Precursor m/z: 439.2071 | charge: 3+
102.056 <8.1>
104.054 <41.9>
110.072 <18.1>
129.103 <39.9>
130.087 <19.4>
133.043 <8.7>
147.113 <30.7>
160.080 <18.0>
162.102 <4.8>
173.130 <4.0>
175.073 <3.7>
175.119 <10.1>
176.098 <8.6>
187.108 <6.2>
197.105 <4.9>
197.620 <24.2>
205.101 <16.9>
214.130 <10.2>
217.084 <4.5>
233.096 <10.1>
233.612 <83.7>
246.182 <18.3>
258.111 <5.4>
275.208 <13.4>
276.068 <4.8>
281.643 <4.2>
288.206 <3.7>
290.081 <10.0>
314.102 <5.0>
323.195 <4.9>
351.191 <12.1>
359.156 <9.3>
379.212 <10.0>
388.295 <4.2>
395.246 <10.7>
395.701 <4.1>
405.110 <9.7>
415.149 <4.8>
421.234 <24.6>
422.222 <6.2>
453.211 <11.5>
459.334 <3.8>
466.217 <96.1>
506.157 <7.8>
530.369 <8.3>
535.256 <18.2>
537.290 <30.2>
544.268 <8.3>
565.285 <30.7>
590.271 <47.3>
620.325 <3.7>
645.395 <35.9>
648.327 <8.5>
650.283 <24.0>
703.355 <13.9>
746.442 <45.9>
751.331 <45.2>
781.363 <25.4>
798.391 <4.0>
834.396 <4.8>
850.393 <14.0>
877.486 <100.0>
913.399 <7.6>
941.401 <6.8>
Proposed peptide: GRHDVTDC(cam)EVK (confident)
Mods: carbamidomethylation on C8 | Formula: C52H86N18O20S | Mass error: +0.6 ppm | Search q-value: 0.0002 | Stretches of unproven order: G1-R2, C8-E9
Marked peaks:
102.056 <8.1> imm E
104.054 <41.9> n/a
110.072 <18.1> imm H
129.103 <39.9> y1-H2O+
130.087 <19.4> y1-NH3+
133.043 <8.7> imm C(cam)
147.113 <30.7> y1+
160.080 <18.0> n/a
162.102 <4.8> n/a
173.130 <4.0> n/a
175.073 <3.7> n/a
175.119 <10.1> n/a
176.098 <8.6> b3++
187.108 <6.2> n/a
197.105 <4.9> b2-NH3+
197.620 <24.2> n/a
205.101 <16.9> n/a
214.130 <10.2> b2+
217.084 <4.5> TD internal
233.096 <10.1> n/a
233.612 <83.7> b4++
246.182 <18.3> y2+
258.111 <5.4> n/a
275.208 <13.4> n/a
276.068 <4.8> DC(cam) internal
281.643 <4.2> n/a
288.206 <3.7> n/a
290.081 <10.0> C(cam)E internal
314.102 <5.0> n/a
323.195 <4.9> a3+
351.191 <12.1> b3+
359.156 <9.3> n/a
379.212 <10.0> n/a
388.295 <4.2> n/a
395.246 <10.7> n/a
395.701 <4.1> n/a
405.110 <9.7> DC(cam)E internal
415.149 <4.8> n/a
421.234 <24.6> n/a
422.222 <6.2> n/a
453.211 <11.5> HDVT internal
459.334 <3.8> n/a
466.217 <96.1> b4+
506.157 <7.8> TDC(cam)E internal
530.369 <8.3> n/a
535.256 <18.2> y4+
537.290 <30.2> a5+
544.268 <8.3> n/a
565.285 <30.7> b5+
590.271 <47.3> n/a
620.325 <3.7> n/a
645.395 <35.9> n/a
648.327 <8.5> b6-H2O+
650.283 <24.0> y5+
703.355 <13.9> n/a
746.442 <45.9> n/a
751.331 <45.2> y6+
781.363 <25.4> b7+
798.391 <4.0> n/a
834.396 <4.8> n/a
850.393 <14.0> y7+
877.486 <100.0> n/a
913.399 <7.6> n/a
941.401 <6.8> n/a

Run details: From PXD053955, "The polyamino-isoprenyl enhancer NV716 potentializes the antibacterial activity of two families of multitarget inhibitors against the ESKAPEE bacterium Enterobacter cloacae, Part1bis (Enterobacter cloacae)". The sample was obtained from Enterobacter cloacae. Recorded for this sample: strain: ATCC 23355; material: cell lysate; extract: streptavidin enrichment of click-labelled proteins. Cleaved with trypsin. The experiment used Q Exactive Plus as its mass spectrometer. Note that fragments of known charge are reported as if singly charged.